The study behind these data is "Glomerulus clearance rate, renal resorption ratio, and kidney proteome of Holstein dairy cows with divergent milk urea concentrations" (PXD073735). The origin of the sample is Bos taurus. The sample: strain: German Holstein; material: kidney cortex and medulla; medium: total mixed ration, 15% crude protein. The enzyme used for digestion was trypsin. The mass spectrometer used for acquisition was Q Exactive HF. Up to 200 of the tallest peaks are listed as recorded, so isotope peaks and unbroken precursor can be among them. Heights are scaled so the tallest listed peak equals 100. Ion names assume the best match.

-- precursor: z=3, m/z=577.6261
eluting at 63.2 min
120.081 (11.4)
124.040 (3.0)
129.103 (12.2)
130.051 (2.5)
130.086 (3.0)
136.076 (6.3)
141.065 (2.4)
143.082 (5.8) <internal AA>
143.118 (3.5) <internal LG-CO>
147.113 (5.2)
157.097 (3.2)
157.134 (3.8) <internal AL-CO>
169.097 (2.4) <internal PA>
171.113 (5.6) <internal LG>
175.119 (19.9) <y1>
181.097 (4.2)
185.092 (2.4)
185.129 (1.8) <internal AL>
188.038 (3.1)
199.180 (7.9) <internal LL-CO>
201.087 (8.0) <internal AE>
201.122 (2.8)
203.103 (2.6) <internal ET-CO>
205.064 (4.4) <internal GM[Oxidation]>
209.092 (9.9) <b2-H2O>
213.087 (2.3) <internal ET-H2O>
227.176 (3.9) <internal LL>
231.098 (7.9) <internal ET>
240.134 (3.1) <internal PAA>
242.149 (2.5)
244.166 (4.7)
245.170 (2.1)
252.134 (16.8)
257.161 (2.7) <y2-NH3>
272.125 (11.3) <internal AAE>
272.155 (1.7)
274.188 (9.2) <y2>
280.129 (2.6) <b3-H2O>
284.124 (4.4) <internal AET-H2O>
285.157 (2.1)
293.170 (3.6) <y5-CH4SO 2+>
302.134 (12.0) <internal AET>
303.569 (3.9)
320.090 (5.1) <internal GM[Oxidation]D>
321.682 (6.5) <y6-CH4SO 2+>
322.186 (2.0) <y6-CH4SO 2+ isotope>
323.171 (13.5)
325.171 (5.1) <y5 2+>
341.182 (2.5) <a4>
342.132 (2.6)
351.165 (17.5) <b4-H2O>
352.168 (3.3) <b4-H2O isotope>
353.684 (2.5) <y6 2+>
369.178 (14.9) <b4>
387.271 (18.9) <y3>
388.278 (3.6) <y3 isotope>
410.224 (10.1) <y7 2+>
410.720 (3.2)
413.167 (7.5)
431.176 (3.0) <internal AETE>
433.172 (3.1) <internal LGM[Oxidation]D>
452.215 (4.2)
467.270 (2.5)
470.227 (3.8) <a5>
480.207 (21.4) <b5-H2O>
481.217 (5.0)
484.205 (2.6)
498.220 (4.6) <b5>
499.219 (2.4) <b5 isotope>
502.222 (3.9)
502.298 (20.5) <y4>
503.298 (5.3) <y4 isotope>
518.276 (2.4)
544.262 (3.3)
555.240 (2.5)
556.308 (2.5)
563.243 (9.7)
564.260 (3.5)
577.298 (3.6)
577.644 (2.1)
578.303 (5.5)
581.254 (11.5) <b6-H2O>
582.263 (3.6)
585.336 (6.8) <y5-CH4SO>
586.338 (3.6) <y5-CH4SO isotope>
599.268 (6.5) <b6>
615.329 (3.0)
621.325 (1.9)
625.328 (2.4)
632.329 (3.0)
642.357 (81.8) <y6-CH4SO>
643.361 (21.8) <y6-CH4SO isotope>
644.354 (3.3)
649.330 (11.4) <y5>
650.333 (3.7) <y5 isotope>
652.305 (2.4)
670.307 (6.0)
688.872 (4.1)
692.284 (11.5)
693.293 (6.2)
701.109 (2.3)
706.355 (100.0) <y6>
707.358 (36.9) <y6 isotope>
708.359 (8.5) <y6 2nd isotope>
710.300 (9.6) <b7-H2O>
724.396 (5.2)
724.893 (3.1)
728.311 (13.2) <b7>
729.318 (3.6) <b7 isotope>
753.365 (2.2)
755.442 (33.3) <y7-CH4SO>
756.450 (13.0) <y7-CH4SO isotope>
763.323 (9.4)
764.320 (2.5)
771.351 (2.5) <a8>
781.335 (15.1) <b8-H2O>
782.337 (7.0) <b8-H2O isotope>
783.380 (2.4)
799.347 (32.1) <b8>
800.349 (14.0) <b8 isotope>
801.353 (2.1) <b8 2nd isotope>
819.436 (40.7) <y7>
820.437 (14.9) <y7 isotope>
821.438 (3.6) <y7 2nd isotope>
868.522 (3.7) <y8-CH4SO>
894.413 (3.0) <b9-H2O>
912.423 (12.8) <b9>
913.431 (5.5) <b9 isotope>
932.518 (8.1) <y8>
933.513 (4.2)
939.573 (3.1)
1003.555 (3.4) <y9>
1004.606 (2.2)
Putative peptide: EPAAETEALLGM[Oxidation]DLVR (99%)
Modifications: oxidation on M12
Molecular formula: C73H123N19O27S
Precursor mass error: +0.5 ppm
Intensity explained: 76%
Bonds covered: 12 of 15
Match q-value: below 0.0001
From protein: Secernin-1 (SCRN1, P83939)
Protein positions: 99-114
Species: Bos taurus
Observed mass: 1729.856 Da